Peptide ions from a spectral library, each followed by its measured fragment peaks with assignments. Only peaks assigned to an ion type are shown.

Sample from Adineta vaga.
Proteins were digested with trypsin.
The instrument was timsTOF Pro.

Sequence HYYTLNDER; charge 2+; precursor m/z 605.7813
1) 273.134 40 a2
2) 301.129 13 b2
3) 304.163 33 y2
4) 401.180 3 y3-H2O
5) 446.181 9 b3-H2O
6) 464.193 8 b3
7) 516.205 6 y4-NH3
8) 533.232 6 y4
9) 547.230 2 b4-H2O
10) 565.239 8 b4
11) 596.776 11 p-H2O^2+
12) 629.290 2 y5-NH3
13) 646.316 16 y5
14) 678.329 3 b5
15) 730.337 3 y6-NH3
16) 747.362 41 y6
17) 889.384 2 b7-H2O
18) 890.381 3 b7-NH3
19) 907.394 16 b7
20) 910.425 100 y7
21) 1036.442 3 b8
22) 1055.469 7 y8-H2O
23) 1073.490 51 y8
Posterior probability: 99%

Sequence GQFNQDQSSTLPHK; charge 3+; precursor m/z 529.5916
1) 266.162 25 y2-H2O
2) 284.171 24 y2
3) 331.124 11 internal DQS
4) 363.216 17 y3-H2O
5) 381.225 100 y3
6) 494.311 23 y4
7) 505.205 22 internal FNQD
8) 575.259 7 b5
9) 595.353 16 y5
10) 673.258 18 b6-NH3
11) 682.388 68 y6
12) 690.293 12 b6
13) 701.341 21 y12^2+
14) 751.404 13 y7-H2O
15) 769.421 86 y7
16) 818.345 8 b7
17) 880.453 24 y8-NH3
18) 1012.507 20 y9
Posterior probability: 99%

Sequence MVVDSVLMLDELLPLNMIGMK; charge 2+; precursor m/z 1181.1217
1) 335.176 10 y3
2) 445.215 9 b4
3) 448.261 8 y4
4) 456.228 2 internal PLNM
5) 514.233 7 b5-H2O
6) 532.247 9 b5
7) 569.315 3 internal PLNMI
8) 579.301 8 y5
9) 603.317 14 a6
10) 613.300 27 b6-H2O
11) 631.312 19 b6
12) 693.341 10 y6
13) 726.389 4 b7-H2O
14) 744.395 36 b7
15) 806.425 3 y7
16) 847.445 3 a8
17) 857.430 8 b8-H2O
18) 875.438 21 b8
19) 886.454 3 y8-NH3
20) 903.480 100 y8
21) 970.509 8 b9-H2O
22) 988.521 16 b9
23) 1016.563 31 y9
24) 1103.552 12 b10
25) 1129.648 9 y10
26) 1172.118 2 p-H2O^2+
27) 1232.594 14 b11
28) 1258.690 6 y11
29) 1327.661 1 b12-H2O
30) 1345.676 12 b12
31) 1373.719 11 y12
32) 1458.765 6 b13
33) 1486.812 3 y13
Posterior probability: 95%